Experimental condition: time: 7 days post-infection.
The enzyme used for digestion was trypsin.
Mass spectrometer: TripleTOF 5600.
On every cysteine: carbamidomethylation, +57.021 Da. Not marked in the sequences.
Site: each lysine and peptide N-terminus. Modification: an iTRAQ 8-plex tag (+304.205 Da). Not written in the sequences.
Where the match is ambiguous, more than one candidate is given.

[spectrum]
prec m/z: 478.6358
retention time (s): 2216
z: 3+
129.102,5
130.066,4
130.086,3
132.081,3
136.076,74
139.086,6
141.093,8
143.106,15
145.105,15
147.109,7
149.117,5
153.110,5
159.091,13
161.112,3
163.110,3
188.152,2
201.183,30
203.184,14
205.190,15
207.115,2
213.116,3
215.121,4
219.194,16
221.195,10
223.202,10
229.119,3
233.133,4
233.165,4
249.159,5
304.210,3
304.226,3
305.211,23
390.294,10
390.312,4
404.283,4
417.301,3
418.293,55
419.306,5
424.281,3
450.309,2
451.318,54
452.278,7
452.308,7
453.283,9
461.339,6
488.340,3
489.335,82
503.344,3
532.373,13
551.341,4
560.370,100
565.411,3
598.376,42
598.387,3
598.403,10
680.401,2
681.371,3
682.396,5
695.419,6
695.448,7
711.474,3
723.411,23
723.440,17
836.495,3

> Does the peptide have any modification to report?
No, none to report.

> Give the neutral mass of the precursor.
Neutral mass: 1432.886 Da; formula: (m/z − 1.00728) × 3.

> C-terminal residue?
Lysine (K)

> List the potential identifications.
#1 IAAYLFK (95%)

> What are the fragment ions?
imm Y at 136.076, cleaved tag at 305.211, b1 at 418.293, y1 at 451.318, a2 at 461.339, b2 at 489.335, a3 at 532.373, b3 at 560.370, y2 at 598.387, y3 at 711.474, b4 at 723.440

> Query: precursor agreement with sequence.
Calculated m/z 478.6374 implies an error of -3.3 ppm.